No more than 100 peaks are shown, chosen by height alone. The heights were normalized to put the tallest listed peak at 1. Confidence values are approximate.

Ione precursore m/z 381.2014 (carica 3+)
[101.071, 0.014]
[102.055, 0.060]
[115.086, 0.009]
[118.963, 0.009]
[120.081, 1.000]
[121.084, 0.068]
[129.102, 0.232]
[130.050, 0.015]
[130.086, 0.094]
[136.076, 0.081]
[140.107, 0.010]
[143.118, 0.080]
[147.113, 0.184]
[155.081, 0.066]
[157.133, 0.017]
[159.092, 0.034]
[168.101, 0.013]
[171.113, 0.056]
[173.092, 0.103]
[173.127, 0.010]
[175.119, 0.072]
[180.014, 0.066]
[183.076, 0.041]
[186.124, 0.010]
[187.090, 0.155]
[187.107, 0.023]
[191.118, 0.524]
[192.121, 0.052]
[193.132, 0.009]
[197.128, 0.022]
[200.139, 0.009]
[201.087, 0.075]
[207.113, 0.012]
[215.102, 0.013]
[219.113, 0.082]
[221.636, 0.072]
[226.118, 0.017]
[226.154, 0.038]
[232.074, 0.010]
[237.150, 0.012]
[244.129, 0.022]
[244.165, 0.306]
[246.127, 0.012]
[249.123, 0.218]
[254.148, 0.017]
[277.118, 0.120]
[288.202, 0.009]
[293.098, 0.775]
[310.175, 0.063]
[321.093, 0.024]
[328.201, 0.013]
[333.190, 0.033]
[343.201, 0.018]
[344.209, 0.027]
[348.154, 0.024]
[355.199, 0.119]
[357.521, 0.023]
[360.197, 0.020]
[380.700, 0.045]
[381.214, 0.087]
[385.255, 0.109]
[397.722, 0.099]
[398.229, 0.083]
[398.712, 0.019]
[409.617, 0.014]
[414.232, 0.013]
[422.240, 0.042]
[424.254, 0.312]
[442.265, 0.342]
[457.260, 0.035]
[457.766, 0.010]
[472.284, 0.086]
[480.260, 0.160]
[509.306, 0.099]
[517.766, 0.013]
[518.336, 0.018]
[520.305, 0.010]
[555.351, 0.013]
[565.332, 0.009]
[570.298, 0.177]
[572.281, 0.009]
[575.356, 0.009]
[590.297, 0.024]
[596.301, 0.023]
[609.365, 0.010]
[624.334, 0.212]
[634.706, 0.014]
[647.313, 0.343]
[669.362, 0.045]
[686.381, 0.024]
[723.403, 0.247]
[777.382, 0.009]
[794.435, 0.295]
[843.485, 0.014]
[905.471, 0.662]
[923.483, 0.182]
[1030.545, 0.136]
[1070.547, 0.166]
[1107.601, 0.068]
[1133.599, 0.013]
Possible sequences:
- AFEAVDKAYK	near certain
Modifications: none | Precursor error: +0.7 ppm | Matched intensity: 54% | Cleavages seen: 8 of 9 | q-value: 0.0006 | Neutral mass: 1140.582 Da | Residues the ladder does not order: K7-A8
Marked peaks:
- 102.06: imm E
- 120.08: imm F
- 121.08: imm F M+1
- 129.10: y1-H2O
- 130.09: y1-NH3
- 136.08: imm Y
- 143.12: internal AV-CO
- 147.11: y1
- 171.11: internal AV
- 173.09: internal EA-CO
- 183.08: internal EA-H2O
- 187.11: internal VD-CO
- 191.12: a2
- 192.12: a2 M+1
- 200.14: internal KA
- 201.09: internal EA
- 215.10: internal VD
- 219.11: b2
- 244.13: internal DK
- 249.12: internal FE-CO
- 277.12: internal FE
- 310.18: y2
- 348.15: b3
- 357.52: y9^3
- 397.72: y7^2
- 414.23: internal AVDK
- 509.31: y4
- 624.33: y5
- 723.40: y6
- 794.44: y7
- 905.47: y8-H2O
- 923.48: y8
- 1070.55: y9

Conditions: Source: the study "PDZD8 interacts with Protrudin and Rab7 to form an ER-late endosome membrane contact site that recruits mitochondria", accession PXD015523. Species: Homo sapiens. Digest: trypsin. Mass spectrometer: Q Exactive Plus. The software merged each recognised isotope cluster into one peak at charge 1.